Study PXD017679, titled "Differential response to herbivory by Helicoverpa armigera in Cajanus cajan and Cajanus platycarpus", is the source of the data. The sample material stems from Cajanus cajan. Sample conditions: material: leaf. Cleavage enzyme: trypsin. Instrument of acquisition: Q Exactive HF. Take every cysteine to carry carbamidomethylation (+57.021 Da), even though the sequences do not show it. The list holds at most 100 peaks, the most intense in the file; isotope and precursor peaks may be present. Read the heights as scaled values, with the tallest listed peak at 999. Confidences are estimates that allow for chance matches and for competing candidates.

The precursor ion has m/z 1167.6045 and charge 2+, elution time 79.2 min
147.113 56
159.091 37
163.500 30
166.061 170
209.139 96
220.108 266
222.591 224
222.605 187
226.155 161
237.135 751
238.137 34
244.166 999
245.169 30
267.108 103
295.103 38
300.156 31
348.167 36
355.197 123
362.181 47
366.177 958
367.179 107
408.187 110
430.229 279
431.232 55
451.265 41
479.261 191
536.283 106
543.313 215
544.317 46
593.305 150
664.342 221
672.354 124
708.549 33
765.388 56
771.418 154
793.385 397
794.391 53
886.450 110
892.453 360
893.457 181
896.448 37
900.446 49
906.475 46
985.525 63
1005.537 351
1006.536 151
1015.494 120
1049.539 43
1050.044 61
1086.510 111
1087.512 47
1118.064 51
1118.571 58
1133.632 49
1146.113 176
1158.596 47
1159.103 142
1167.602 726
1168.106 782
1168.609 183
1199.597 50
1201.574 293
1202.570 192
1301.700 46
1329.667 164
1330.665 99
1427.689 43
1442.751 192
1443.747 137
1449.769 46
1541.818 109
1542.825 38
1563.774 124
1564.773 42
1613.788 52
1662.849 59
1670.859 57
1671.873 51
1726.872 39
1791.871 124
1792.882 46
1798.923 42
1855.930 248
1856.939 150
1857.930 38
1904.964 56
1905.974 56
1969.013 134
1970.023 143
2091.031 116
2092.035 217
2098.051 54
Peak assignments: 147.113 (y(1) +K), 244.166 (y(2) +P), 430.229 (y(4) +GE), 543.313 (y(5) +I), 672.354 (y(6) +E), 771.418 (y(7) +V), 886.450 (y(8) +D), 1015.494 (y(9) +E), 1201.574 (y(10) +W), 1329.667 (y(11) +K), 1442.751 (y(12) +L), 1541.818 (y(13) +V), 1670.859 (y(14) +E), 1798.923 (y(16) +GA), 1855.930 (y(17) +G), 1969.013 (y(18) +L), 2098.051 (y(19) +E), 1049.539 (y(19)²⁺), 1118.064 (y(20)²⁺ +H), 237.135 (b(2) +VH), 366.177 (b(3) +E), 479.261 (b(4) +L), 536.283 (b(5) +G), 593.305 (b(6) +G), 664.342 (b(7) +A), 793.385 (b(8) +E), 892.453 (b(9) +V), 1005.537 (b(10) +L), 1133.632 (b(11) +K), 1563.774 (b(14) +WED), 1662.849 (b(15) +V), 896.448 (b(16)²⁺ +E), 1904.964 (b(17) +I), 2091.031 (b(19) +GE), 226.155 (y(2)-H2O), 355.197 (y(3)-H2O), 348.167 (b(3)-H2O), 1301.700 (b(12)-H2O), 209.139 (a(2)), 451.265 (a(4)), 765.388 (a(8)), 1158.596 (parent-H2O²⁺), 1167.602 (parent²⁺), 267.108 (HE internal), 300.156 (ELG internal), 159.091 (immonium W), 238.137 (b(2)+i), 245.169 (y(2)+i), 367.179 (b(3)+i), 431.232 (y(4)+i), 544.317 (y(5)+i), 794.391 (b(8)+i), 893.457 (b(9)+i), 1006.536 (b(10)+i), 1050.044 (y(19)²⁺+i), 1118.571 (y(20)²⁺+i), 1168.106 (parent²⁺+i), 1168.609 (parent²⁺+2i), 1202.570 (y(10)+i), 1330.665 (y(11)+i), 1443.747 (y(12)+i), 1542.825 (y(13)+i), 1564.773 (b(14)+i), 1671.873 (y(14)+i), 1856.939 (y(17)+i), 1857.930 (y(17)+2i), 1905.974 (b(17)+i), 1970.023 (y(18)+i), 2092.035 (b(19)+i)
Ranked matches: {"VHELGGAEVLKWEDVEIGEPK": "very high"}
Precursor error: +1.8 ppm
Matched intensity: 85%
Bonds covered: 19 of 20
From protein: Probable quinone oxidoreductase (KK1_028210, A0A151S5F2)
Measured neutral mass: 2333.194 Da